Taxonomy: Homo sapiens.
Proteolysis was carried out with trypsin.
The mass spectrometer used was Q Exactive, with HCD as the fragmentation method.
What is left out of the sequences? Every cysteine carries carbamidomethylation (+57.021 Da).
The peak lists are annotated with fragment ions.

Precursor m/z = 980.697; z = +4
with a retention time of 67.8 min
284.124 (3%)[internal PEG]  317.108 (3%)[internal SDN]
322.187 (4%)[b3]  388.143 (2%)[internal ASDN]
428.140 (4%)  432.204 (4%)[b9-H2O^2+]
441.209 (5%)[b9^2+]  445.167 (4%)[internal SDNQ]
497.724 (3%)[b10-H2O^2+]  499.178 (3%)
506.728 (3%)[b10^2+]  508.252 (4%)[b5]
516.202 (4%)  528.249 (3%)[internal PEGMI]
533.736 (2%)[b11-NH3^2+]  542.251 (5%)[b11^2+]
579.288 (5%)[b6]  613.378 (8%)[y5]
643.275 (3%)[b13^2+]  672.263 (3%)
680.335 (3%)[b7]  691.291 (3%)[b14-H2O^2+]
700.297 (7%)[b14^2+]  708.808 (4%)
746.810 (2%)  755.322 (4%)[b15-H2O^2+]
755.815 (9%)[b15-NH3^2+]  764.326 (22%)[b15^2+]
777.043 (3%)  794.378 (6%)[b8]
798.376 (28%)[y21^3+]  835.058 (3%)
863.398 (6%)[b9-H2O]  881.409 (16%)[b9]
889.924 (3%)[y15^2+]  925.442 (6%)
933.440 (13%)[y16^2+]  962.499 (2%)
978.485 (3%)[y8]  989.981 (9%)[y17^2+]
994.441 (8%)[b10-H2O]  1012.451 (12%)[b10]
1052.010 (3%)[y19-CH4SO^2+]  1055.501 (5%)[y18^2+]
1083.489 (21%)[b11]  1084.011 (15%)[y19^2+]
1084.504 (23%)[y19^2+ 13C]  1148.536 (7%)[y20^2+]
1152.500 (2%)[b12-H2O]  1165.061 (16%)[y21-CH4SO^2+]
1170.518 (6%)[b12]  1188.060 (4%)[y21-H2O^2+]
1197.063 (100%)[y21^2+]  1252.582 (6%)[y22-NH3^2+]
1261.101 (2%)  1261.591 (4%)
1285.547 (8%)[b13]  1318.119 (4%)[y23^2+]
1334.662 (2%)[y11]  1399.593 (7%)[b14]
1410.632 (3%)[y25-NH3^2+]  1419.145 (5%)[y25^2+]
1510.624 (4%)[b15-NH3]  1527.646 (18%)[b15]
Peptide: ALHGEATNSMASDNQPEGMISESLDNLESM[+15.9949]MPNKVR (tentative, 50%); ALHGEATNSMASDNQPEGMISESLDNLESMM[+15.9949]PNKVR (tentative, 50%)
Too few site-determining ions to place the modification firmly.